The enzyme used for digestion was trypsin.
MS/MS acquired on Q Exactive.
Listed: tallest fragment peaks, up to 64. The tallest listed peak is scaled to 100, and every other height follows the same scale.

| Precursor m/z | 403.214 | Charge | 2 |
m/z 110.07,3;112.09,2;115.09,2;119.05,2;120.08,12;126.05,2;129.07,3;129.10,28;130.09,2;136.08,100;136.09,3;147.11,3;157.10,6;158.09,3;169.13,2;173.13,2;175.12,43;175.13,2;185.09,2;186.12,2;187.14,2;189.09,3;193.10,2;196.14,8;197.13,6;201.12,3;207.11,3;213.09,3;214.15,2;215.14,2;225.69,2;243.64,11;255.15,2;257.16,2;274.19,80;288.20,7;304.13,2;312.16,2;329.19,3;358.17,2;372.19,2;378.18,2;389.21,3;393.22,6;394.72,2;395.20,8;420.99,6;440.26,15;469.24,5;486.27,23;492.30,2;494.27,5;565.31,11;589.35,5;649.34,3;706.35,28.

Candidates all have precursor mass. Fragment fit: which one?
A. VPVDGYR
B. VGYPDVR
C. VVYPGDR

Candidate B.

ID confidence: 99%
Fragment matches: 112.09 imm R-17, 129.10 a2, 136.08 imm Y, 157.10 b2, 158.09 y1-17, 175.12 y1, 185.09 int. PD-28, 213.09 int. PD, 243.64 y4(2+), 257.16 y2-17, 274.19 y2, 372.19 y3-17, 389.21 y3, 469.24 y4-17, 486.27 y4, 706.35 y6